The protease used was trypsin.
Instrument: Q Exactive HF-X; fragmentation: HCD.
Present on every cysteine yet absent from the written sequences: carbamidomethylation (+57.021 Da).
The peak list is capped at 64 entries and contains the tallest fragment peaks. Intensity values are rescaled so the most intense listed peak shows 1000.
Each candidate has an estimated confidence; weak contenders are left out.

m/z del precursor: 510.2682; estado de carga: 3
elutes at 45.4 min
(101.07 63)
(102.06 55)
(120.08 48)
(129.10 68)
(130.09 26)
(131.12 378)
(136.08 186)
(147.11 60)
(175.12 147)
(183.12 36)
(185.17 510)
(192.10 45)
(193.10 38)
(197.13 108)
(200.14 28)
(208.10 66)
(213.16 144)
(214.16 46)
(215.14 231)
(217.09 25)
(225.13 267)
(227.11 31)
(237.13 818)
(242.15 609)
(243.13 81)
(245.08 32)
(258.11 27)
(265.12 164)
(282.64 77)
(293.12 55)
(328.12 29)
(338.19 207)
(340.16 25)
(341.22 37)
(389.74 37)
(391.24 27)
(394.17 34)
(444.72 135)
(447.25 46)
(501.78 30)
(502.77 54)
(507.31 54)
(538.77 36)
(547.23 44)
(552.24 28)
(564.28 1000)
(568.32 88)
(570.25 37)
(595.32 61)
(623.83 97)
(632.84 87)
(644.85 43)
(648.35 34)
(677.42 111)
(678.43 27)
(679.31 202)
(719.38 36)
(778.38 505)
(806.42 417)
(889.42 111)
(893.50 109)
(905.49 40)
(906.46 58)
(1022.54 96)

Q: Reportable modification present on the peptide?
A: No, none to report.

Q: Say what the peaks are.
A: 175.12 (y1 +R), 507.31 (y4 +GFK), 677.42 (y6 +IG), 389.74 (y7^2 +T), 893.50 (y8 +D), 447.25 (y8^2), 1022.54 (y9 +E), 568.32 (y10^2 +L), 632.84 (y11^2 +E), 265.12 (b2 +TY), 394.17 (b3 +E), 502.77 (y9-H2O^2), 623.83 (y11-H2O^2), 237.13 (a2), 102.06 (imm(E)), 120.08 (imm(F)), 136.08 (imm(Y))

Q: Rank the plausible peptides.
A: {"TYELEDTIGGFKR": "99%"}

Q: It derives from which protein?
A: 16S rRNA (Guanine(966)-N(2))-methyltransferase RsmD (rsmD, A0A1D2KPV4, Brochothrix thermosphacta), residues 154 to 166.

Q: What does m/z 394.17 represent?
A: The identity of the m/z 394.17 peak is b3: the first 3 residues (TYE), charge 1+.

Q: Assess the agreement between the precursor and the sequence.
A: m/z calculated: 510.2596. Resulting error: +16.9 ppm.